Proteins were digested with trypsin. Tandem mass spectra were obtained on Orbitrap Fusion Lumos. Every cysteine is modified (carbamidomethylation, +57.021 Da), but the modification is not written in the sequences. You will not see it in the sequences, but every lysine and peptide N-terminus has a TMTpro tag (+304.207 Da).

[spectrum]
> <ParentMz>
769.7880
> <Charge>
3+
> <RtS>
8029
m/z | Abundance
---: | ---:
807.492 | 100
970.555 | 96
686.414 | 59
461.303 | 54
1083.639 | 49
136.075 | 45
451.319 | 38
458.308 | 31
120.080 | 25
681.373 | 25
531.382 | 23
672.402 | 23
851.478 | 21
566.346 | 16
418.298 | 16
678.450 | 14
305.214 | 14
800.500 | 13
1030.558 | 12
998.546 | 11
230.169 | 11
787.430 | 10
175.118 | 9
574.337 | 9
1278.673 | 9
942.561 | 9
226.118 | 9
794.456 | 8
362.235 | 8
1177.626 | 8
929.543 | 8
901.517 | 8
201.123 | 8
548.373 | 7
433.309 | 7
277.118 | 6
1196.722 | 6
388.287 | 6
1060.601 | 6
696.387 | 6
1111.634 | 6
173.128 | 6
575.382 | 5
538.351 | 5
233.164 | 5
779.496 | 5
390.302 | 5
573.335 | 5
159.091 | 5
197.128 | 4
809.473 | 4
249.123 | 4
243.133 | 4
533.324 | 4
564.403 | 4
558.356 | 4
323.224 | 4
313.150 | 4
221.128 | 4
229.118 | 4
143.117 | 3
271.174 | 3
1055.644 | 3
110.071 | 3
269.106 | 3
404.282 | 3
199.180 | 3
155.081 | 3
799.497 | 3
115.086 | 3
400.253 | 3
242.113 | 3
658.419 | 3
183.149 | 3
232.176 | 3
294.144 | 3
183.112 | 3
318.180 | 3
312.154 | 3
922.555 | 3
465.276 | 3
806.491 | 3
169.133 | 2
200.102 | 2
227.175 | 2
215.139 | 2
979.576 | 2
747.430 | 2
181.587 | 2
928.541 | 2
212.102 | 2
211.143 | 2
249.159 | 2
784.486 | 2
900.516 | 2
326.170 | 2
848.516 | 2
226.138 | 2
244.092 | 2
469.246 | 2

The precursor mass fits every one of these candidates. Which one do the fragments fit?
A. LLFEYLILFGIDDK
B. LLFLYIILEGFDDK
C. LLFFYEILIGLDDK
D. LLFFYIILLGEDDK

Result: A, LLFEYLILFGIDDK. Matched b and y ions per candidate: 14 for A, 6 for B, 8 for C and 6 for D.

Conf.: 99%
Peak labels: 120.080 imm(F), 136.075 imm(Y), 199.180 internal-LI-28, 201.123 internal-ID-28, 227.175 internal-LI, 229.118 internal-ID, 249.123 internal-FE-28, 277.118 internal-FE, 305.214 cleaved tag, 318.180 internal-LFG, 390.302 a1, 418.298 b1, 433.309 y1-18, 451.319 y1, 531.382 b2, 566.346 y2, 678.450 b3, 681.373 y3, 779.496 a4, 794.456 y4, 807.492 b4, 851.478 y5, 942.561 a5, 970.555 b5, 998.546 y6, 1055.644 a6, 1083.639 b6, 1111.634 y7, 1196.722 b7